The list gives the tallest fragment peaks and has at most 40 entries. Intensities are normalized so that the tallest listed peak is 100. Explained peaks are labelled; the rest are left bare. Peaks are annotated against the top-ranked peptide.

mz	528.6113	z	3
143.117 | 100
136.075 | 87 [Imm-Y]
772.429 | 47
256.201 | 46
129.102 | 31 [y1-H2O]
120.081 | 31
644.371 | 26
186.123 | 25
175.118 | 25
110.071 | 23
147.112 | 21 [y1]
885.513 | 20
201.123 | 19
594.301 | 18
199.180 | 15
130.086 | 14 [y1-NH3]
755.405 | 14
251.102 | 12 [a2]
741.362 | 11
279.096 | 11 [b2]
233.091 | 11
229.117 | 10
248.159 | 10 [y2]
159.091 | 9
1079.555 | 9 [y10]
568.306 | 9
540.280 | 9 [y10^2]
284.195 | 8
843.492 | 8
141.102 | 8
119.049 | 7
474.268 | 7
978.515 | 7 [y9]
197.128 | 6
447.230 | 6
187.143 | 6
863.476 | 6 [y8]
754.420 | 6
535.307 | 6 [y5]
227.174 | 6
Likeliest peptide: YDLLTDAEKSSLTK (prob. 0.99)
Calculated mass: 1582.8090 Da; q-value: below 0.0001; Taxon: Phaeodactylum tricornutum; Residues the ladder does not order: Y1-D2, A7-K9, S10-L12

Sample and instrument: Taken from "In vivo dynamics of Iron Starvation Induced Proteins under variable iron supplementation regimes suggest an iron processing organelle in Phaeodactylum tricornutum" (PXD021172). The sample was taken from Phaeodactylum tricornutum. The proteins were cleaved with trypsin. These spectra were measured on Q Exactive Plus.